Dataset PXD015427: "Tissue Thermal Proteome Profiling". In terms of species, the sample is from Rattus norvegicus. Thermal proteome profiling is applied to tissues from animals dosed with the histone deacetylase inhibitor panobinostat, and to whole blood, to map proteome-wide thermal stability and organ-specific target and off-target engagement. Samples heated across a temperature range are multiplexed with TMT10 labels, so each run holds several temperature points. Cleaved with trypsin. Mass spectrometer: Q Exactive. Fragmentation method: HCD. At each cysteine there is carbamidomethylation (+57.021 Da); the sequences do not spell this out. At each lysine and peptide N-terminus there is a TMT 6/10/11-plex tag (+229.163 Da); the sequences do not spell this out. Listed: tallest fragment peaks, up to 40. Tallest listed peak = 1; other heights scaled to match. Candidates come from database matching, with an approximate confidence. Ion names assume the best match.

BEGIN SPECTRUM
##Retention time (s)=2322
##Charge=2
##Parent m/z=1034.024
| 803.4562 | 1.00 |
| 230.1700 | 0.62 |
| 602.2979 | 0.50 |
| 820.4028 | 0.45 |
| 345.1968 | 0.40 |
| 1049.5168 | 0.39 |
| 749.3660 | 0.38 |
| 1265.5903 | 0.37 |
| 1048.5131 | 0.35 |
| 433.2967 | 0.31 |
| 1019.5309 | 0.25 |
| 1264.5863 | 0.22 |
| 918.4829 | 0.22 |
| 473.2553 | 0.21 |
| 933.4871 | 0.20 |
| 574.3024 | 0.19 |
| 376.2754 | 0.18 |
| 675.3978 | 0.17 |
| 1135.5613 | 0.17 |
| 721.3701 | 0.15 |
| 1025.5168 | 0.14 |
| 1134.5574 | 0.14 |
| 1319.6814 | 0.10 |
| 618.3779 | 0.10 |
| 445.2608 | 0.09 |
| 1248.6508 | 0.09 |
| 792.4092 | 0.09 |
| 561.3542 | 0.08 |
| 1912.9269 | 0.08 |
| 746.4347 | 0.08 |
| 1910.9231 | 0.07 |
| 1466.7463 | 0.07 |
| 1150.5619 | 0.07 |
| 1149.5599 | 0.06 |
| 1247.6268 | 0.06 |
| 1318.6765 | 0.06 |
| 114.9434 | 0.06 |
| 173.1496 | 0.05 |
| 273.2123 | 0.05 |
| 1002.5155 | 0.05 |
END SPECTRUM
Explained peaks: 230.1700 is intact tag, 345.1968 is b1, 376.2754 is y1, 433.2967 is y2, 445.2608 is a2, 473.2553 is b2, 561.3542 is y3, 574.3024 is a3, 602.2979 is b3, 618.3779 is y4, 675.3978 is y5, 721.3701 is a4, 746.4347 is y6, 749.3660 is b4, 792.4092 is a5, 803.4562 is y7, 820.4028 is b5, 918.4829 is y8, 933.4871 is b6, 1019.5309 is y9, 1025.5168 is precursor-NH3++, 1048.5131 is b7, 1049.5168 is b7 M+1, 1134.5574 is y10, 1135.5613 is y10 M+1, 1149.5599 is b8, 1150.5619 is b8 M+1, 1264.5863 is b9, 1318.6765 is y12
Potential peptides: {"DQEFAIDTN[Deamidated]GAGGQGK": "confident"}
Formula: C82[13C]8H141N21[15N]2O32 | Share of listed intensity explained: 87% | Backbone bonds with an ion: 15 of 15 | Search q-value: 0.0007 | Species: Rattus norvegicus | Observed mass: 2066.033 Da | Residues the ladder does not order: none